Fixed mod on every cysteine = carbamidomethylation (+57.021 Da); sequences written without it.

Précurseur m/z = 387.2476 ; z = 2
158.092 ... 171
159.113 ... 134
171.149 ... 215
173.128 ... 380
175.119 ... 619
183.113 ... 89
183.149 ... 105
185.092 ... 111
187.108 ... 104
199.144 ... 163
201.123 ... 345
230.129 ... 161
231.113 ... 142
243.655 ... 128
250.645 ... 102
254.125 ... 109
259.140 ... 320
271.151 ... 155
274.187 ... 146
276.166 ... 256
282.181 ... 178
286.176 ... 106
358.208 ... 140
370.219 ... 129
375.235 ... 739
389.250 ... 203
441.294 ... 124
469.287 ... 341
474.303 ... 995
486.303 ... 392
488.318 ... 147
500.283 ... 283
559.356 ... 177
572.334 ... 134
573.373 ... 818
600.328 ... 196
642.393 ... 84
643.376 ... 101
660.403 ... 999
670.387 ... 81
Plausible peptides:
1) LSVVVTR 99%
Mods: none
Formula: C34H64N10O10
Monoisotopic mass: 772.4807 Da
Precursor mass error: -0.1 ppm
Explained intensity: 67%
Bonds covered: 6 of 6
Protein: D-isomer specific 2-hydroxyacid dehydrogenase family protein (SPO0632, Q5LVR8)
Protein's organism: Ruegeria pomeroyi
Observed mass: 772.481 Da
Order not shown by the fragments: none
Annotated peaks: y6 at 660.403, y4 at 474.303, y5 at 573.373, y3 at 375.235, y1 at 175.119, a2 at 173.128, b2 at 201.123, y2-NH3 at 259.140, y2 at 276.166, int VV-CO at 171.149, b3-H2O at 282.181, y1-NH3 at 158.092, int VV at 199.144, y3-NH3 at 358.208, int SV-CO at 159.113, int SVV at 286.176, int SV at 187.108, y6-NH3 at 643.376, b2-H2O at 183.113, y6-H2O at 642.393

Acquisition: The study covers Alteromonas macleodii and Ruegeria pomeroyi DSS-3. Two copiotrophic marine bacteria, Ruegeria pomeroyi DSS-3 and Alteromonas macleodii MIT1002, were grown in batch culture on glucose, acetate, or both at equal carbon equivalents. Growth, uptake, respiration and gene and protein expression were followed through the growth cycle to understand determinants of bacterial growth and carbon use efficiency. Proteomes of biological triplicates were measured by label-free LC-MS/MS. Experimental condition: strain: DSS-3; material: cells; medium: glucose + acetate. Proteolysis was carried out with trypsin. The instrument in this experiment was Orbitrap Fusion.